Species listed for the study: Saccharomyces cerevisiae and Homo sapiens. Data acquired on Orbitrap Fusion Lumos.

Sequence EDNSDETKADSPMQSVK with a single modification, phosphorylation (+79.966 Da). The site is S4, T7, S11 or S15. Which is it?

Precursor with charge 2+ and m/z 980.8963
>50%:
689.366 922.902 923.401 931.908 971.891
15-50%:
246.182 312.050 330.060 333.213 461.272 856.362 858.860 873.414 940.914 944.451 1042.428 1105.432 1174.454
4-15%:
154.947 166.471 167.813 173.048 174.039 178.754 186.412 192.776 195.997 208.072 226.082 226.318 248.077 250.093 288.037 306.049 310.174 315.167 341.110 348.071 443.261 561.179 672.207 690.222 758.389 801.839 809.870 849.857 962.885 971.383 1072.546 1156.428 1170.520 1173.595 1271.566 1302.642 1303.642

Evidence: y7 at 856.362, y9 at 1042.428 and b10 at 1105.432. Fits S11. Does not fit T7. The site that agrees with y3 at 333.213, y4 at 461.272 and y6 at 689.366 is S11 and not S15. y7 at 856.362, y9 at 1042.428 and b10 at 1105.432: consistent with S11, not with S4. With the modification at S11, the peptide reads EDNSDETKADS[+79.9663]PMQSVK.

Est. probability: 99%
Interpreted peaks: 246.182 (y2), 333.213 (y3), 461.272 (y4), 689.366 (y6), 856.362 (y7), 971.383 (y8), 1042.428 (y9), 1170.520 (y10), 1271.566 (y11), 801.839 (y14++), 858.860 (y15++), 561.179 (b5), 690.222 (b6), 1105.432 (b10), 443.261 (y4-H2O), 758.389 (y7-H3PO4), 873.414 (y8-H3PO4), 944.451 (y9-H3PO4), 1072.546 (y10-H3PO4), 1173.595 (y11-H3PO4), 1302.642 (y12-H3PO4), 809.870 (y15-H3PO4++), 849.857 (y15-H2O++), 341.110 (b3-H2O), 672.207 (b6-H2O), 1174.454 (b11-H3PO4), 931.908 (prec-H3PO4++), 971.891 (prec-H2O++), 315.167 (int(KAD))